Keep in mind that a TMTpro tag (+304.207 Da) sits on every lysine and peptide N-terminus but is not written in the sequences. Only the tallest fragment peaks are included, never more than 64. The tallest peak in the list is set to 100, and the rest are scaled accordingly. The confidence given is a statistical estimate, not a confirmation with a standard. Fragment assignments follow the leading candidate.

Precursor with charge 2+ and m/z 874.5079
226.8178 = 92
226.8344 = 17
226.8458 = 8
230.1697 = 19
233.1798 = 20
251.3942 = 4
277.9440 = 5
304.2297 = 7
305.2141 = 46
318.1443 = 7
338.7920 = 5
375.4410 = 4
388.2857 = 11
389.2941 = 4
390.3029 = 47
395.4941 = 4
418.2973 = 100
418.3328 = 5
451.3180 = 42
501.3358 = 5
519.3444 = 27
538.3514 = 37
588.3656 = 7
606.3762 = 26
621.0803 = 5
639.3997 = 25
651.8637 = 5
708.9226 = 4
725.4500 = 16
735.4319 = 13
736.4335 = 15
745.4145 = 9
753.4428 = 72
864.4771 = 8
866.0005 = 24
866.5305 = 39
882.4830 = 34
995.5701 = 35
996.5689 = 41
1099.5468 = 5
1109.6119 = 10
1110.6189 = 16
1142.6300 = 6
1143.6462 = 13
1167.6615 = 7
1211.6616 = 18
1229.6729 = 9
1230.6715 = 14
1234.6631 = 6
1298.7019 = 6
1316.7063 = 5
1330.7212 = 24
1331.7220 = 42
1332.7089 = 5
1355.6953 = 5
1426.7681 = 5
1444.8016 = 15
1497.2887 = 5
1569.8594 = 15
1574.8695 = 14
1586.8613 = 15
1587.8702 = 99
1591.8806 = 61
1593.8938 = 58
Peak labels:
| m/z | ion |
|---|---|
| 451.3180 | y1 |
| 538.3514 | y2 |
| 639.3997 | y3 |
| 882.4830 | y5 |
| 1142.6300 | y7 |
| 1229.6729 | y8 |
| 1330.7212 | y9 |
| 418.2973 | b1 |
| 519.3444 | b2 |
| 606.3762 | b3 |
| 753.4428 | b4 |
| 866.5305 | b5 |
| 995.5701 | b6 |
| 1109.6119 | b7 |
| 864.4771 | y5-H2O |
| 1211.6616 | y8-H2O |
| 501.3358 | b2-H2O |
| 588.3656 | b3-H2O |
| 735.4319 | b4-H2O |
| 390.3029 | a1 |
| 725.4500 | a4 |
| 866.0005 | precursor-NH3++ |
| 305.2141 | cleaved tag |
| 996.5689 | b6 M+1 |
Matches:
1) ITSFIENTSK (high, 99%)
PTMs: only the fixed ones; Formula: C66[13C]14H132N14[15N]4O24; Calculated mass: 1747.0013 Da; Error: -0.0 ppm; Bond coverage: 9 of 9; Observed mass: 1747.001 Da; Residues the ladder does not order: none

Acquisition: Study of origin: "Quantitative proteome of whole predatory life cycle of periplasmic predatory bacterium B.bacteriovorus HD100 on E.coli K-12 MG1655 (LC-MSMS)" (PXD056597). The biological material was derived from Bdellovibrio bacteriovorus HD100. Sample conditions: strain: HD100 and K-12 MG1655; material: cell pellet; genotype: wild type; medium: Ca/HEPES buffer. Protease for the digest: trypsin. Acquisition instrument: Orbitrap Fusion Lumos.